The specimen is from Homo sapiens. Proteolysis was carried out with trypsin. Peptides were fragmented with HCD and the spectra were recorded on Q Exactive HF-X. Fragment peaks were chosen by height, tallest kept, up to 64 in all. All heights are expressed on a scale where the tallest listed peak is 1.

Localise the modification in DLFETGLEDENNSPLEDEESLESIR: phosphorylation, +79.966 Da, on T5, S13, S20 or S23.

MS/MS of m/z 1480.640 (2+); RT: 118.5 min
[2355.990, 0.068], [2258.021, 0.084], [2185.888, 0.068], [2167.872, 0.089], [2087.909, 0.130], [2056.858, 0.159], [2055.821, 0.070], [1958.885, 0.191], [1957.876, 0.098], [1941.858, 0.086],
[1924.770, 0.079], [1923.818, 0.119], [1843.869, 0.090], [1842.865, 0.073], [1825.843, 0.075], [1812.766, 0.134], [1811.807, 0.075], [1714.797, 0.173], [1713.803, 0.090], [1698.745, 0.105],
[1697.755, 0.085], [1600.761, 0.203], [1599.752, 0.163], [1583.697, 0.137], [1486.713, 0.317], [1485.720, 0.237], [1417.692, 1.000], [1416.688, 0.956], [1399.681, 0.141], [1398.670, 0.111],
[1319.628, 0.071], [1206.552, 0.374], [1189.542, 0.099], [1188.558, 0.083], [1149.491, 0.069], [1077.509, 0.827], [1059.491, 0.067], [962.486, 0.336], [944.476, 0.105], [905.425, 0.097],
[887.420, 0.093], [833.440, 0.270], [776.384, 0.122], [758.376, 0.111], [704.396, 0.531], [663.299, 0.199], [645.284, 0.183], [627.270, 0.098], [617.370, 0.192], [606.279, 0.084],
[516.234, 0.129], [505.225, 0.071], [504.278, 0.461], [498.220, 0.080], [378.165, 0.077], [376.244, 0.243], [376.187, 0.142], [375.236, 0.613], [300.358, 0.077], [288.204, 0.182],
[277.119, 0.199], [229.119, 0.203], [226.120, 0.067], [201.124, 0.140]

Ion(s) y6+ at 704.396, y9+ at 1077.509 and y12+ at 1416.688: match for S13, no match for S20. S13, not T5, is consistent with b6+ at 663.299, b7+ at 776.384 and y13+ at 1583.697. y3+ at 375.236, y9+ at 1077.509 and y12+ at 1416.688 will fit S13 but will not fit S23. The modification resides on S13; written in full, DLFETGLEDENNS(ph)PLEDEESLESIR.

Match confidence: 99%
Fragment annotation: [(201.124, "a2+"), (229.119, "b2+"), (277.119, "FE internal"), (288.204, "y2+"), (375.236, "y3+"), (376.187, "b3+"), (378.165, "FET internal"), (504.278, "y4+"), (505.225, "b4+"), (606.279, "b5+"), (645.284, "b6-H2O+"), (663.299, "b6+"), (704.396, "y6+"), (758.376, "b7-H2O+"), (776.384, "b7+"), (833.440, "y7+"), (887.420, "b8-H2O+"), (905.425, "b8+"), (944.476, "y8-H2O+"), (962.486, "y8+"), (1059.491, "y9-H2O+"), (1077.509, "y9+"), (1149.491, "b10+"), (1206.552, "y10+"), (1319.628, "y11+"), (1398.670, "y12-H2O+"), (1399.681, "y12-H2O+ iso1"), (1416.688, "y12+"), (1417.692, "y12+ iso1"), (1485.720, "y13-H3PO4+"), (1486.713, "y13-H3PO4+ iso1"), (1583.697, "y13+"), (1599.752, "y14-H3PO4+"), (1600.761, "y14-H3PO4+ iso1"), (1713.803, "y15-H3PO4+"), (1714.797, "y15-H3PO4+ iso1"), (1957.876, "y17-H3PO4+"), (1958.885, "y17-H3PO4+ iso1"), (2167.872, "y18-NH3+")]